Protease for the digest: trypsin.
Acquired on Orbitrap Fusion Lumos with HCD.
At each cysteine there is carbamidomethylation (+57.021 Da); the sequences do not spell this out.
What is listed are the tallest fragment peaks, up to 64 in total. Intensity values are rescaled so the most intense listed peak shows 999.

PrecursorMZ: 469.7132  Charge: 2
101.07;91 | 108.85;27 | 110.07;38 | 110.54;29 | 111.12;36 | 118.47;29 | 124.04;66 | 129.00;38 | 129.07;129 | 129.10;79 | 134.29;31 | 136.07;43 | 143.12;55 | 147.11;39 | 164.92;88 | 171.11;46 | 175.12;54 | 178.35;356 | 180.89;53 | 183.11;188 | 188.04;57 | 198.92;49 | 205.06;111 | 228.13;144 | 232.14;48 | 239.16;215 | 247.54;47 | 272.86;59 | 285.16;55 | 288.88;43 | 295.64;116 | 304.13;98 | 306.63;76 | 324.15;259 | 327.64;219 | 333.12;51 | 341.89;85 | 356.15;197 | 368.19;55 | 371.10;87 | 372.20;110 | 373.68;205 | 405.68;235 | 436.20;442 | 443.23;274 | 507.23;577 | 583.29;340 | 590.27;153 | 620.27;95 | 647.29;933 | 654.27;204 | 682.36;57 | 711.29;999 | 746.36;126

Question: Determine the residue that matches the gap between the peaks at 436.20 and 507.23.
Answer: A residue mass of 71.04, that of alanine (A), matches the observed gap of 71.03.

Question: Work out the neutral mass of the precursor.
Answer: 937.412 Da, the result of (m/z minus 1.00728) times 2.

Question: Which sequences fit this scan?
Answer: GAVGM(ox)AGM(ox)GR, firm, 99%

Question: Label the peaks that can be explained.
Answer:
101.07,a(2)
129.07,b(2)
143.12,int. AV-CO
171.11,int. AV
175.12,y(1)
205.06,int. GM(ox)
228.13,b(3)
232.14,y(2)
285.16,b(4)
295.64,y(6)-CH4SO^2+
304.13,int. VGM(ox)
324.15,y(7)-CH4SO^2+
327.64,y(6)^2+
356.15,y(7)^2+
368.19,b(5)-CH4SO
372.20,y(4)-CH4SO
373.68,y(8)-CH4SO^2+
405.68,y(8)^2+
436.20,y(4)
443.23,y(5)-CH4SO
507.23,y(5)
590.27,y(6)-CH4SO
647.29,y(7)-CH4SO
654.27,y(6)
711.29,y(7)
746.36,y(8)-CH4SO